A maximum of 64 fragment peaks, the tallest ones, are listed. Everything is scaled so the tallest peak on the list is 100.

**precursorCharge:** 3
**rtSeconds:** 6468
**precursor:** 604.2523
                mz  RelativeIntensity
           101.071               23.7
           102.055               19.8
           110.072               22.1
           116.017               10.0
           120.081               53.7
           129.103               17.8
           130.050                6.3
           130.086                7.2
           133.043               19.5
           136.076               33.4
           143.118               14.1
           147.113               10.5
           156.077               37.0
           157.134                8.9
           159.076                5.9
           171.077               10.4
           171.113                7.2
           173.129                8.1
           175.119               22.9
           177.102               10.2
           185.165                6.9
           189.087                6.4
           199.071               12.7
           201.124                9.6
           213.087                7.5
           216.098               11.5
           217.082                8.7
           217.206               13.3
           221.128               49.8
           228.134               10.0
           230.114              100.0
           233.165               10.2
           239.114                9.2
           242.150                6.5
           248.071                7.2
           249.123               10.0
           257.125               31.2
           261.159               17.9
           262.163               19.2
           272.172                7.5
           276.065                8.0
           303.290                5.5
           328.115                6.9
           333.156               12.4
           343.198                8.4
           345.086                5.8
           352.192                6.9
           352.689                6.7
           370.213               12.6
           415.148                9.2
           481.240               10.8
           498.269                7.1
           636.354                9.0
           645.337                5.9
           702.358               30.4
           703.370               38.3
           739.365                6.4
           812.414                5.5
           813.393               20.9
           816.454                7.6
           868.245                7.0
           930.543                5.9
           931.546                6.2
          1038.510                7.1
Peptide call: ESESC[Carbamidomethyl]DC[Carbamidomethyl]LQGFQLTH
Confidence: firm
Error: +2.9 ppm; Matched intensity: 40%; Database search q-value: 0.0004; Observed mass: 1809.735 Da; Order not shown by the fragments: E1-S2, E3-C7, L8-Q9
Labelled peaks:
m/z 101.071: imm(Q)
m/z 102.055: a(1)
m/z 110.072: imm(H)
m/z 120.081: imm(F)
m/z 133.043: imm(C(cam))
m/z 156.077: y(1)
m/z 189.087: a(2)
m/z 199.071: b(2)-H2O
m/z 217.082: b(2)
m/z 239.114: y(2)-H2O
m/z 257.125: y(2)
m/z 328.115: b(3)-H2O
m/z 333.156: int QGF
m/z 343.198: int QLT
m/z 370.213: y(3)
m/z 415.148: b(4)-H2O
m/z 481.240: y(4)-NH3
m/z 498.269: y(4)
m/z 645.337: y(5)
m/z 702.358: y(6)
m/z 812.414: y(7)-H2O
m/z 813.393: y(7)-NH3
m/z 868.245: b(7)

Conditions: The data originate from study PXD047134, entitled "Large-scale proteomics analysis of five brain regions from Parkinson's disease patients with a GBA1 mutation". Taxonomy: Homo sapiens. The peptides come from proteins digested with trypsin. Instrument = Q Exactive HF; fragmentation = HCD.